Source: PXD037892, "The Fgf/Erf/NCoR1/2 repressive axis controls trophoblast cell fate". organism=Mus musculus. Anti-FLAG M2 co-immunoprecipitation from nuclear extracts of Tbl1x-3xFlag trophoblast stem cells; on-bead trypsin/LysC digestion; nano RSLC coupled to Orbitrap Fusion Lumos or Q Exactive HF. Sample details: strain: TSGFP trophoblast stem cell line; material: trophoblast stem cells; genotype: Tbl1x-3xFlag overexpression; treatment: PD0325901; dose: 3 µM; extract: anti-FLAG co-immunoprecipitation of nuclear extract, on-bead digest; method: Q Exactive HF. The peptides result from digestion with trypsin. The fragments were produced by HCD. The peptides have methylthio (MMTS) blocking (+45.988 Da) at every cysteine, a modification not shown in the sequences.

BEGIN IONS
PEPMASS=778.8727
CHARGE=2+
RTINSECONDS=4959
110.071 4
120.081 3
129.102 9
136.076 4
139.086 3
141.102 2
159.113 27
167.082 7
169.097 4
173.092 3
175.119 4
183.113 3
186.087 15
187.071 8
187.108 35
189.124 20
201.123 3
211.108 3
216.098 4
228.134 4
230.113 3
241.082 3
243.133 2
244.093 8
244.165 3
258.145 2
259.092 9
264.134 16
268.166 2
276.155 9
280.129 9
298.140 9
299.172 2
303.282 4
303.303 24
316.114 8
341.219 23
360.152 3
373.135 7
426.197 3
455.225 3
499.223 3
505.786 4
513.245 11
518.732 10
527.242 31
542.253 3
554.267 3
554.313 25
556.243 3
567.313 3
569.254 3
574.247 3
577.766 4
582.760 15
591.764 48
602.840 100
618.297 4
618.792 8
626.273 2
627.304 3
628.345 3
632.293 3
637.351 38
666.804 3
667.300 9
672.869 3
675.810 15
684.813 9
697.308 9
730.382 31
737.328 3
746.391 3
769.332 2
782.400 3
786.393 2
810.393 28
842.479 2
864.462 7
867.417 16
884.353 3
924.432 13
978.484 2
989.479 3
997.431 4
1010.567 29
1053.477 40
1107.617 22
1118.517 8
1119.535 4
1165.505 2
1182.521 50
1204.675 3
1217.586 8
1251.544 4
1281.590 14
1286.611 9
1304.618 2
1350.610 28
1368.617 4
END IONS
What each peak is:
189.124 → y2
276.155 → y3
186.087 → b2
299.172 → b3
697.308 → b6
810.393 → b7
867.417 → b8
924.432 → b9
1053.477 → b10
527.242 → b10++
1182.521 → b11
591.764 → b11++
1281.590 → b12
1368.617 → b13
684.813 → b13++
258.145 → y3-H2O
746.391 → b7-CH4SO
989.479 → b10-CH4SO
518.732 → b10-NH3++
1118.517 → b11-CH4SO
582.760 → b11-H2O++
1217.586 → b12-CH4SO
632.293 → b12-H2O++
1304.618 → b13-CH4SO
1350.610 → b13-H2O
675.810 → b13-H2O++
782.400 → a7
228.134 → internal-LGG
244.093 → internal-GGE
316.114 → internal-GEE
373.135 → internal-GGEE
110.071 → imm H
Leading candidate: ANLM[Oxidation]HNLGGEEVSVA (confidence 99%)
Mods: oxidation on M4
Elemental formula: C64H105N19O24S
Calculated monoisotopic mass: 1555.7301 Da
Mass error: +0.5 ppm
Taxon: Mus musculus
Termini: one end was not made by the enzyme
Stretches of unproven order: A1-N2, M4-N6, V14-A15